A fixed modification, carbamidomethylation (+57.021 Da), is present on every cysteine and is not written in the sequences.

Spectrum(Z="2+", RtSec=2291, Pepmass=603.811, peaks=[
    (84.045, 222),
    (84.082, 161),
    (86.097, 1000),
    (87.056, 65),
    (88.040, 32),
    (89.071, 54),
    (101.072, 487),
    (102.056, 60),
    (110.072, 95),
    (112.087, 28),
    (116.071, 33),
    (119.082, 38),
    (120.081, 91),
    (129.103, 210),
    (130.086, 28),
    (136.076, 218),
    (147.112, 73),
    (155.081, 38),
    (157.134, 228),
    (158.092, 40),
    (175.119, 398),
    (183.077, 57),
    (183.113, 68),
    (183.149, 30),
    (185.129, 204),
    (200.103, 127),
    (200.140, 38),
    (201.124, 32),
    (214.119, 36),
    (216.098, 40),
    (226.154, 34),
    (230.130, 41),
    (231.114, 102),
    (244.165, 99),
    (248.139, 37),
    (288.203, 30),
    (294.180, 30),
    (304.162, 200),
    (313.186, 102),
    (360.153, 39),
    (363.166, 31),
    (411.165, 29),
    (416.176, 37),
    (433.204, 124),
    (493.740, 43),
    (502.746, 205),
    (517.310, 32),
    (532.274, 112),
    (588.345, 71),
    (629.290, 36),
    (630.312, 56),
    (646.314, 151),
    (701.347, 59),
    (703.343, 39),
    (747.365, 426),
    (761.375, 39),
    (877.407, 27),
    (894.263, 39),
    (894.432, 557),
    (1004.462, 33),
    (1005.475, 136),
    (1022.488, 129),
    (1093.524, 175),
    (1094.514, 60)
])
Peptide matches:
- IAQFTNVEER, secure, 99%
Monoisotopic mass: 1205.6041 Da
Bonds covered: 9 of 9
Neutral mass: 1205.607 Da
Fragment annotation:
84.045  immonium E-H2O
86.097  immonium L/I
87.056  immonium N
101.072  immonium Q
102.056  immonium E
112.087  immonium R-NH3
120.081  immonium F
157.134  a2
158.092  y1-NH3
175.119  y1
185.129  b2
200.103  AQ internal
214.119  NV internal
216.098  TN internal
304.162  y2
313.186  b3
363.166  FTN internal
416.176  y3-NH3
433.204  y3
502.746  y8-H2O^2
532.274  y4
629.290  y5-NH3
646.314  y5
747.365  y6
877.407  y7-NH3
894.432  y7
1005.475  y8-NH3
1022.488  y8
1093.524  y9

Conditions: The proteins were cleaved with trypsin. The fragmentation method was HCD, and the measurements were made on Q Exactive.